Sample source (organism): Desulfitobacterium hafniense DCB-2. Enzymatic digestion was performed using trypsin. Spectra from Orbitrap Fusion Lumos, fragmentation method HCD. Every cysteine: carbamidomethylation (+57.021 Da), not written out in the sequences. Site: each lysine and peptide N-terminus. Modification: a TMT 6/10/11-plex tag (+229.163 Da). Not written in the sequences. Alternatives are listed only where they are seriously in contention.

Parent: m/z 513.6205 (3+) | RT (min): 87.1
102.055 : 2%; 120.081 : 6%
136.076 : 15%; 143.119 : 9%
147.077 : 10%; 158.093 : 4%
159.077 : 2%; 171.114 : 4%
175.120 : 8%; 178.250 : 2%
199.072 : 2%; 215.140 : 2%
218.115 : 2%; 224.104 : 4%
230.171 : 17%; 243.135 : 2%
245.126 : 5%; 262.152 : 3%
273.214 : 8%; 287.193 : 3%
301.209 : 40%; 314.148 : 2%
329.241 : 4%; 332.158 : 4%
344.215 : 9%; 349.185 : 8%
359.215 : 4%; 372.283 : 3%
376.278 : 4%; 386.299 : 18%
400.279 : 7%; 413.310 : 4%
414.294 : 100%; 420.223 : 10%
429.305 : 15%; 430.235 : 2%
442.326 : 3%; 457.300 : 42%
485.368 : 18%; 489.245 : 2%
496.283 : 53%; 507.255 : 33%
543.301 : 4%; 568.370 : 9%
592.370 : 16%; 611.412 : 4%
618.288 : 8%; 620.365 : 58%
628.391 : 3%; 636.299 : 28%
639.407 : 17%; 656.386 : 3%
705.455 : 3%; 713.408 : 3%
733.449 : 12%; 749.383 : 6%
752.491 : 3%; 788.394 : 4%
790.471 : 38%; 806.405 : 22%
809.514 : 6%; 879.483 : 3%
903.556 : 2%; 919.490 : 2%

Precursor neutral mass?
1537.840 Da; that is (m/z − 1.00728) times 3.

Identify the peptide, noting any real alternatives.
GGLYLGLESASSR 0.99

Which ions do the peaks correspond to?
y1 175.12; y2 262.15; y3 349.19; y4 420.22; y5 507.26; y6 636.30; y7 749.38; y8 806.41; y9 919.49; b1 287.19; b2 344.22; b3 457.30; b4 620.37; b5 733.45; b6 790.47; b7 903.56; y1-NH3 158.09; y2-NH3 245.13; y3-NH3 332.16; y5-H2O 489.25; y6-H2O 618.29; y8-H2O 788.39; a3 429.31; a4 592.37; a5 705.46; int. GL-CO 143.12; int. SA 159.08; int. GL 171.11; int. LE-CO 215.14; int. LE 243.14; imm(E) 102.06; imm(Y) 136.08; tag ion 230.17

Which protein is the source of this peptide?
Peptidase M16 domain protein (Dhaf_3667, B8FQZ7), residues 341 to 353.

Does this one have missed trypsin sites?
Zero.

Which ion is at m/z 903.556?
m/z 903.556 is assigned as b7, that is, the first 7 residues (GGLYLGL), charge 1+.